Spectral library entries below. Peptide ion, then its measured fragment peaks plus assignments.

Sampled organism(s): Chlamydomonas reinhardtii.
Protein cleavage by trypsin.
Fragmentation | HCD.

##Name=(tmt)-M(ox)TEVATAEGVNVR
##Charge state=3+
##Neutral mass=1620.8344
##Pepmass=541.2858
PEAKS
145.0966 = 225 "int. AT-CO"
155.0809 = 217 "int. AT-H2O"
158.0918 = 119 "y1-NH3"
173.0914 = 235 "int. AT"
175.1184 = 499 "y1"
186.1232 = 97 "int. VN-CO"
201.0862 = 107 "int. AE"
214.1181 = 121 "int. VN"
230.1693 = 321 "tag ion"
240.1335 = 89
254.1490 = 80
271.1387 = 115 "int. GVN"
274.1862 = 87 "y2"
295.1451 = 274
304.1507 = 105
371.2016 = 165 "y3-NH3"
376.2744 = 164
377.2040 = 99 "b1"
388.2284 = 169 "y3"
452.2422 = 128
478.2512 = 192 "b2"
487.2964 = 107 "y4"
509.2375 = 145
515.3009 = 169
543.2953 = 534 "b3-CH4SO"
544.3191 = 999 "y5"
607.2937 = 991 "b3"
614.3690 = 93
642.3634 = 372 "b4-CH4SO"
655.3503 = 153 "y6-H2O"
673.3602 = 774 "y6"
706.3615 = 640 "b4"
713.4003 = 244 "b5-CH4SO"
744.3970 = 417 "y7"
777.3976 = 299 "b5"
796.4352 = 127
845.4453 = 330 "y8"
860.4338 = 158 "b6-H2O"
898.4695 = 122 "y9-H2O"
916.4801 = 144 "y9"
END
ID confidence: 99%

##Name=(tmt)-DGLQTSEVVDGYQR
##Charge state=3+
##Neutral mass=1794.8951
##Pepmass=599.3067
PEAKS
110.0711 = 555
112.0868 = 129 "imm. R-NH3"
120.0804 = 117
136.0753 = 324 "imm. Y"
158.0919 = 101 "y1-NH3"
171.0758 = 101
175.1184 = 611 "y1"
199.0706 = 112 "int. SE-H2O"
201.1227 = 92
217.0811 = 104 "int. SE"
230.1694 = 674 "tag ion"
269.1236 = 83
273.2119 = 121
286.1504 = 122 "y2-NH3"
322.1835 = 115
345.1956 = 91 "b1"
347.2021 = 89
363.7008 = 116
371.7071 = 146
376.2745 = 399
398.2127 = 110
402.2171 = 391 "b2"
487.3053 = 266 "a3"
490.3188 = 146
499.3409 = 126
515.3010 = 788 "b3"
523.2604 = 999 "y4"
532.3278 = 204
638.2878 = 502 "y5"
643.3587 = 512 "b4"
702.3716 = 135
726.3958 = 98 "b5-H2O"
737.3549 = 527 "y6"
744.4074 = 148 "b5"
813.4282 = 190 "b6-H2O"
831.4392 = 128 "b6"
836.4241 = 264 "y7"
932.4827 = 121 "a7"
960.4810 = 333 "b7"
965.4673 = 91 "y8"
END
ID confidence: 99%

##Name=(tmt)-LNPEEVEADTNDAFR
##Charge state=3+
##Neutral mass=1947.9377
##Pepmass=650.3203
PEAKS
120.0802 = 61 "imm. F"
158.0914 = 43 "y1-NH3"
175.1178 = 210 "y1"
183.1116 = 48
199.1064 = 53 "int. PE-CO"
201.1221 = 92 "int. EV-CO"
227.1012 = 94 "int. PE"
229.1170 = 78 "int. EV"
230.1687 = 119 "tag ion"
277.6768 = 49
305.1586 = 64 "y2-NH3"
315.2573 = 56 "a1"
322.1851 = 65 "y2"
328.2006 = 40
331.1223 = 36 "int. DTN"
333.6843 = 73
342.1978 = 66
343.2519 = 143 "b1"
356.1426 = 72 "int. PEE"
376.2733 = 50
393.2219 = 327 "y3"
429.2995 = 65 "a2"
456.2915 = 42
457.2942 = 999 "b2"
508.2480 = 82 "y4"
605.2638 = 36 "y5-NH3"
622.2901 = 117 "y5"
655.3935 = 107 "a4"
683.3879 = 445 "b4"
723.3372 = 363 "y6"
784.4350 = 191 "a5"
812.4299 = 847 "b5"
821.3382 = 37 "y7-NH3"
838.3636 = 223 "y7"
891.3884 = 39 "y8-H2O"
909.4000 = 287 "y8"
911.4976 = 98 "b6"
1020.4319 = 81 "y9-H2O"
1038.4415 = 166 "y9"
1137.5101 = 45 "y10"
END
ID confidence: 99%

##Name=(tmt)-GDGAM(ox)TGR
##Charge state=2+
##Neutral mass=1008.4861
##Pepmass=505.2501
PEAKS
112.0866 = 22 "imm. R-NH3"
115.0861 = 12
116.0702 = 14
158.0917 = 59 "y1-NH3"
175.1182 = 81 "y1"
215.1129 = 30 "y2-NH3"
230.1693 = 63 "tag ion"
232.1393 = 62 "y2"
248.1792 = 22
316.1601 = 35 "y3-NH3"
330.2323 = 14
333.1859 = 23 "y3"
341.1549 = 41
374.2221 = 57 "a2"
402.2168 = 76 "b2"
418.9929 = 15
430.2346 = 27
451.2357 = 50
459.2346 = 44 "b3"
464.2443 = 19
472.1583 = 15
472.7512 = 12
473.2495 = 999 "precursor-CH4SO²⁺"
497.7369 = 33
502.2806 = 45 "a4"
530.2749 = 106 "b4"
544.2815 = 124 "y6-CH4SO"
613.3112 = 62 "b5-CH4SO"
642.3431 = 12
660.3474 = 11
677.3107 = 14 "b5"
686.3619 = 14
714.3591 = 24 "b6-CH4SO"
716.3304 = 24
770.3444 = 11
771.3879 = 27
787.3659 = 68
788.3655 = 116
790.3763 = 74
852.3660 = 11
END
ID confidence: 99%